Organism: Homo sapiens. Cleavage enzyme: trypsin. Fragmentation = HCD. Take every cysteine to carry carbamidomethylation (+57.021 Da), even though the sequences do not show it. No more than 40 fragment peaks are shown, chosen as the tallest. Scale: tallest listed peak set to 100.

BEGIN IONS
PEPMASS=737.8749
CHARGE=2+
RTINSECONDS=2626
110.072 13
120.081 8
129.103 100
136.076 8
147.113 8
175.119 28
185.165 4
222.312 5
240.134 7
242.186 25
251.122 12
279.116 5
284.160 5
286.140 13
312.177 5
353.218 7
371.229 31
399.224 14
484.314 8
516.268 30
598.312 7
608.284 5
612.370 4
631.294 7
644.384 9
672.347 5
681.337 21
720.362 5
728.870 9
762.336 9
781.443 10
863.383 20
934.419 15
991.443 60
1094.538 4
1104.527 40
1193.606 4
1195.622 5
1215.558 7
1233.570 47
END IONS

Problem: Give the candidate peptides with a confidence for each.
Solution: LKELGATMDGFHR
Certainty: confident, 99%

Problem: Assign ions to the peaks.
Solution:
991.443,y(9)
1233.570,y(11)
1104.527,y(10)
371.229,b(3)
516.268,y(4)
175.119,y(1)
242.186,b(2)
681.337,y(12)^2
863.383,y(7)
934.419,y(8)
110.072,imm H
762.336,y(6)
728.870,precursor-H2O^2
120.081,imm F
484.314,b(4)
631.294,y(5)
353.218,b(3)-H2O
1215.558,y(11)-H2O
312.177,y(2)
608.284,y(11)-H2O^2
612.370,b(6)